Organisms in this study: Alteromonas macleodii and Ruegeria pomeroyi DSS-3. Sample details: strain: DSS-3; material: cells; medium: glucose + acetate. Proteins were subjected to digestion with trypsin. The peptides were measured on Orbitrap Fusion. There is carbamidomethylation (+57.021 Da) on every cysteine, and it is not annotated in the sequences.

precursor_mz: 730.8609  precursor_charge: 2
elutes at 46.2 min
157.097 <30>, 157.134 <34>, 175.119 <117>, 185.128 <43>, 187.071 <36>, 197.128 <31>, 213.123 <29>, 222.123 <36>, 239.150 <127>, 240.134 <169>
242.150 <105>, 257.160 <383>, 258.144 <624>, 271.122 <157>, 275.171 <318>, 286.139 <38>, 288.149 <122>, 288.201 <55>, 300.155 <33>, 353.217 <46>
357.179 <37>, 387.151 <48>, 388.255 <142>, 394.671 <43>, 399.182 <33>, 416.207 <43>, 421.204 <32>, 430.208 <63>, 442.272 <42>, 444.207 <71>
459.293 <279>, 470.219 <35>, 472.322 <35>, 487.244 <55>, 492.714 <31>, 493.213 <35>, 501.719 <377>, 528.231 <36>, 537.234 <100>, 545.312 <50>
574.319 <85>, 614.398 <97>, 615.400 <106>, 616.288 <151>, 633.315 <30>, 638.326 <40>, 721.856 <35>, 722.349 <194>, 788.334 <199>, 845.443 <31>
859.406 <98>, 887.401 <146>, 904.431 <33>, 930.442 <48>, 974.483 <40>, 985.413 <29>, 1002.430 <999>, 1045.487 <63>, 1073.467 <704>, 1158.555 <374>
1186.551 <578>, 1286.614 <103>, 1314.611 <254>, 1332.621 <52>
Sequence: MRQAEDGVDALQK
Estimated probability: 99%
Close rivals: -
Modifications: none; Precursor mass error: -1.1 ppm; Intensity explained: 84%; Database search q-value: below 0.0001; Protein: Cell division protein FtsZ (ftsZ, Q5LU54); Location: 147-159; Neutral mass: 1459.707 Da
Matched peaks: [(275.171, "y(2)"), (388.255, "y(3)"), (459.293, "y(4)"), (574.319, "y(5)"), (845.443, "y(8)"), (974.483, "y(9)"), (288.149, "b(2)"), (416.207, "b(3)"), (487.244, "b(4)"), (616.288, "b(5)"), (788.334, "b(7)"), (394.671, "b(7)^2+"), (887.401, "b(8)"), (444.207, "b(8)^2+"), (1002.430, "b(9)"), (501.719, "b(9)^2+"), (1073.467, "b(10)"), (537.234, "b(10)^2+"), (1186.551, "b(11)"), (1314.611, "b(12)"), (257.160, "y(2)-H2O"), (258.144, "y(2)-NH3"), (271.122, "b(2)-NH3"), (399.182, "b(3)-NH3"), (470.219, "b(4)-NH3"), (985.413, "b(9)-NH3"), (492.714, "b(9)-H2O^2+"), (528.231, "b(10)-H2O^2+"), (859.406, "a(8)"), (1158.555, "a(11)"), (1286.614, "a(12)"), (721.856, "precursor-H2O^2+"), (722.349, "precursor-NH3^2+"), (157.097, "int. GV"), (157.134, "int. AL-CO"), (185.128, "int. AL"), (187.071, "int. DA"), (242.150, "int. LQ"), (286.139, "int. VDA"), (300.155, "int. DAL"), (387.151, "int. DGVD"), (493.213, "b(9)-H2O^2+ iso1")]